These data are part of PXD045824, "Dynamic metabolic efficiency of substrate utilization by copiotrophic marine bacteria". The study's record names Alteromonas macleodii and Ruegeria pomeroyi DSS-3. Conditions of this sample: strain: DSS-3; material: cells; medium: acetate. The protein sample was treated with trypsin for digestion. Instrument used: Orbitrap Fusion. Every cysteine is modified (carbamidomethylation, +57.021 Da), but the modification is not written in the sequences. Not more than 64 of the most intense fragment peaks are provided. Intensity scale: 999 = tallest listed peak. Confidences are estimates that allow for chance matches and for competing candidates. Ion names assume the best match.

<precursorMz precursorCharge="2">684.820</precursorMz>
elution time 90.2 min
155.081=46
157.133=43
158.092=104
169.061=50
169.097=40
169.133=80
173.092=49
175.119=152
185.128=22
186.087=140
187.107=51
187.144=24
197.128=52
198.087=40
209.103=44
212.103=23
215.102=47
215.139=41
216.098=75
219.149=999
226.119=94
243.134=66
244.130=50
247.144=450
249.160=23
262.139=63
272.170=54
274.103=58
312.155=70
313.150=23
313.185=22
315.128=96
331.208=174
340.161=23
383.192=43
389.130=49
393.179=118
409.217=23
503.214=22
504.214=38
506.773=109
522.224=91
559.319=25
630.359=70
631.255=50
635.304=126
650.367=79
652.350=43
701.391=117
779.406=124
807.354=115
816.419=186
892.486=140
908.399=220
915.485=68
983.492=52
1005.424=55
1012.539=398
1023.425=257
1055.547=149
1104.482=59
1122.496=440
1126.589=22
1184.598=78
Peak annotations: int(VD-CO) at 187.11; int(VD) at 215.10; int(LE-CO) at 215.14; a2 at 219.15; int(LE) at 243.13; y2-H2O at 244.13; b2 at 247.14; y2 at 262.14; int(DTG) at 274.10; int(DTGD) at 389.13; y3 at 393.18; y9-H2O 2+ at 503.21; y4-H2O at 504.21; y4 at 522.22; y5 at 635.30; y7 at 807.35; y8 at 908.40; y9-H2O at 1005.42; y9 at 1023.43; y10-H2O at 1104.48; y10 at 1122.50
Match: FVVDTGDLEMDK (prob. 99%)
Calculated monoisotopic mass: 1367.6279 Da; Share of listed intensity explained: 51%; Bonds covered: 8 of 11; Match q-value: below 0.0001; From protein: Uncharacterized protein (SPO0647, Q5LVQ3); Observed mass: 1367.625 Da